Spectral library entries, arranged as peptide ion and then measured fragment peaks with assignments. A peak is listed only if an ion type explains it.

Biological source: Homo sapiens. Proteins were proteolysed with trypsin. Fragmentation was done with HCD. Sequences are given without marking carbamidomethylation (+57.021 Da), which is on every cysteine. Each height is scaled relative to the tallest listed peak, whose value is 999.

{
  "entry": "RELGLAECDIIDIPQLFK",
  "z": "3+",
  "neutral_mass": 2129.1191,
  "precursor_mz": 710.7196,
  "ions": {"1044.483": [999, "b9"],"632.379": [872, "y5"],"860.492": [621, "y7"],"973.577": [560, "y8"],"769.424": [469, "b7"],"640.381": [413, "b6"],"569.344": [397, "b5"],"201.125": [361, "int(DI-CO)"],"1157.567": [332, "b10"],"226.120": [301, "int(PQ)"],"276.066": [277, "int(CD)"],"133.044": [262, "immonium C(cam)"],"745.465": [256, "y6"],"339.204": [246, "int(IPQ)"],"120.082": [213, "immonium F"],"147.114": [168, "y1"],"102.056": [164, "immonium E"],"229.120": [152, "int(DI)"],"294.183": [120, "y2"],"407.266": [119, "y3"],"129.103": [107, "y1-H2O"],"522.746": [96, "b9++"],"130.087": [96, "y1-NH3"],"1385.680": [90, "b12"],"476.147": [90, "int(AECD)"],"385.216": [86, "b7++"],"201.088": [82, "int(AE)"],"405.109": [81, "int(ECD)"],"389.150": [79, "int(CDI)"],"929.448": [75, "b8"],"1201.690": [74, "y10"],"387.099": [70, "int(ECD-H2O)"],"486.276": [66, "int(PQLF)"],"541.349": [64, "a5"],"612.388": [64, "a6"],"741.428": [63, "a7"],"456.262": [59, "b4"],"399.237": [56, "b3"],"342.204": [55, "int(DII)"],"316.694": [52, "y5++"],"1086.670": [52, "y9"],"320.693": [48, "b6++"],"286.153": [45, "b2"],"454.234": [40, "int(DIPQ)"],"579.288": [38, "b10++"]}
}
How sure: 0.99